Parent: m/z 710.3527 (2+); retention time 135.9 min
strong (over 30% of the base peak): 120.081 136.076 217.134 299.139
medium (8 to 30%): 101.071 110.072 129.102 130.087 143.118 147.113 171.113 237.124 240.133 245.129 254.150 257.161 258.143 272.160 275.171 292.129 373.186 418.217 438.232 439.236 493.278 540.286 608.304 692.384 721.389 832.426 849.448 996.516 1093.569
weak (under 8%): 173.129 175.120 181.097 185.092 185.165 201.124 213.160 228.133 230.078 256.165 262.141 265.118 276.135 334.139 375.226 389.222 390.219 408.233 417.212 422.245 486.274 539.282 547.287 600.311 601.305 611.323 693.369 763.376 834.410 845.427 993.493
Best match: YYPFQLDAFQK [0.99]
Modifications: none; Theoretical neutral mass: 1418.6871 Da; Precursor mass error: +2.7 ppm; Explained intensity: 62%; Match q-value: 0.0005; Species: Caenorhabditis elegans; Residues the ladder does not order: none
Fragment ions:
ion	m/z
Imm-Q	101.071
Imm-F	120.081
y1-H2O	129.102
y1-NH3	130.087
Imm-Y	136.076
y1	147.113
int(PF-CO)	217.134
int(PF)	245.129
y2-H2O	257.161
y2-NH3	258.143
y2	275.171
int(FQ)	276.135
a2	299.139
int(DAF)	334.139
int(PFQ)	373.186
int(FQL)	389.222
y3	422.245
int(PFQL)	486.274
y4	493.278
y9²⁺	547.287
y5	608.304
y6	721.389
y7-NH3	832.426
y7	849.448
y8	996.516
y9	1093.569

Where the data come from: The study's record names Caenorhabditis elegans and Homo sapiens. Digestion: trypsin. Measured on Q Exactive HF (HCD).